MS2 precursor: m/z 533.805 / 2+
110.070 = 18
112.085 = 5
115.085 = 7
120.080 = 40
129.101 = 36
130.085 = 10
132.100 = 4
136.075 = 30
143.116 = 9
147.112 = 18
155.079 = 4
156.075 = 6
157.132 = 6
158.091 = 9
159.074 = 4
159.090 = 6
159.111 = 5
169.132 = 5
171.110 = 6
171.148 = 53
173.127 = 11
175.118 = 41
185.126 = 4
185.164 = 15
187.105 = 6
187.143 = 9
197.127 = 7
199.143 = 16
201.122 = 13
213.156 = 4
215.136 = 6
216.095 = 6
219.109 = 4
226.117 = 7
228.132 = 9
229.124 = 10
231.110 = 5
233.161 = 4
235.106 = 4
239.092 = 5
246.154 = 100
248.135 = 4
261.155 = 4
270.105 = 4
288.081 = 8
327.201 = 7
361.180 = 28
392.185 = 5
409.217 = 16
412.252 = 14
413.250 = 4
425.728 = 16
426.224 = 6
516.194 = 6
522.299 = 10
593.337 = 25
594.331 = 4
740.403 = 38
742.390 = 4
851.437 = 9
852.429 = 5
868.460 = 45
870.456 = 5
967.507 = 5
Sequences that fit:
1) VVQFALYAR (99%)
Modified residues: none
Explained intensity: 57%
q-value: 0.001
Neutral mass: 1065.595 Da
Order taken from the database: none
Matched peaks:
112.09: imm R-NH3
120.08: imm F
136.08: imm Y
157.13: AL-CO internal
158.09: y1-NH3
171.15: a2
175.12: y1
185.13: AL internal
199.14: b2
219.11: FA internal
228.13: VQ internal
235.11: YA internal
246.15: y2
327.20: b3
409.22: y3
426.22: y7-NH3^2+
522.30: y4
593.34: y5
740.40: y6
851.44: y7-NH3
868.46: y7

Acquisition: Sample conditions: organism: human gut metagenome; material: feces (ex vivo cultured gut microbiota). Cleaved with trypsin. Instrument and fragmentation method: Orbitrap Exploris 480, HCD.